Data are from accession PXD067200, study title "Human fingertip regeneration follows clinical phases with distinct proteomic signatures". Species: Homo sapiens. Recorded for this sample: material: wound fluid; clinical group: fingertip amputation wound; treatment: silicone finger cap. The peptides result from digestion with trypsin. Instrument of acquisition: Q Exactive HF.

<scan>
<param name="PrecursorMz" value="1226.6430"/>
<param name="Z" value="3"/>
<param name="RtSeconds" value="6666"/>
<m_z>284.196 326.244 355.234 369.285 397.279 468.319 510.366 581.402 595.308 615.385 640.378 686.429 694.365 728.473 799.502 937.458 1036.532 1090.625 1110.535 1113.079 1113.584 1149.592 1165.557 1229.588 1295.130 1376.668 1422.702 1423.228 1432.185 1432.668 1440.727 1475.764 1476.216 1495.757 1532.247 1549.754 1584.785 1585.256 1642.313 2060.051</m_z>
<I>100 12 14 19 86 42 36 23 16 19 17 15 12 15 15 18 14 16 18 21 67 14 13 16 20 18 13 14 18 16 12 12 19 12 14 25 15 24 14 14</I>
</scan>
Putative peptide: ALVLIAFAQYLQQC(cam)PFEDHVK(cam)LVNEVTEFAK
Est. probability: 0.15
Other possibilities: ALVLIAFAQYLQQC(cam)PFEDH(cam)VKLVNEVTEFAK (0.10)
Peak labels (top candidate): b3 284.196; int. LVL 326.244; a4 369.285; b4 397.279; b5 510.366; b6 581.402; y5 595.308; y6 694.365; b7 728.473; b8 799.502; y8 937.458; y9 1036.532; b10 1090.625; y19-NH3^2+ 1165.557; y20-NH3^2+ 1229.588; y26^2+ 1584.785